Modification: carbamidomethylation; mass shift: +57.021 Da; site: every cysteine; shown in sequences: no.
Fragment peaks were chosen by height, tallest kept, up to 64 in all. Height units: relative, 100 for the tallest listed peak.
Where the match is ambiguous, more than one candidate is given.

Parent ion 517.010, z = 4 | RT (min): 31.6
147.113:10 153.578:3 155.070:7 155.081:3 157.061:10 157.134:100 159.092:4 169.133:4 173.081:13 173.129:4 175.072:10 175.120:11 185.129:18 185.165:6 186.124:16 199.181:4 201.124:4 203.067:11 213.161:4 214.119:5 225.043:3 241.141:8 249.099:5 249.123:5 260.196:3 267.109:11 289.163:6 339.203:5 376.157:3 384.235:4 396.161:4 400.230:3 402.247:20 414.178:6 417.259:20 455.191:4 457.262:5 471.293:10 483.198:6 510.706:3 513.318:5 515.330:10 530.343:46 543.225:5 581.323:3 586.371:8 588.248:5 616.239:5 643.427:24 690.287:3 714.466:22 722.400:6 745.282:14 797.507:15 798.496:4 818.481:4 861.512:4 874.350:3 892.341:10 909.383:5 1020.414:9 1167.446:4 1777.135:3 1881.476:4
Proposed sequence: AISDFEHEFQM(+15.99)ALINRK, 90%
Elemental formula: C91H141N25O28S; Calculated mass: 2064.0099 Da; Cleavages seen: 6 of 16; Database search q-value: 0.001; Protein's organism: Nitrospira moscoviensis; Measured neutral mass: 2064.011 Da
Fragment annotation:
- 147.113: y1
- 157.134: a2
- 173.129: IS-28 internal
- 175.072: SD-28 internal
- 185.129: b2
- 201.124: IS internal
- 203.067: SD internal
- 249.099: EH-18 internal
- 267.109: EH internal
- 384.235: INR internal
- 400.230: y3-17
- 414.178: FEH internal
- 417.259: y3
- 513.318: y4-17
- 530.343: y4
- 543.225: FEHE internal
- 643.427: y5
- 714.466: y6
- 797.507: y7-64

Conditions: The sample material stems from Nitrospira moscoviensis. The sample: strain: M-1; genome: NZ_CP011801.1; material: cells; medium: NOB mineral salts medium with nitrite; setting: membrane bioreactor, steady state; extract: membrane protein fraction (DDM solubilised). The digest was prepared with trypsin. Acquired on Q Exactive.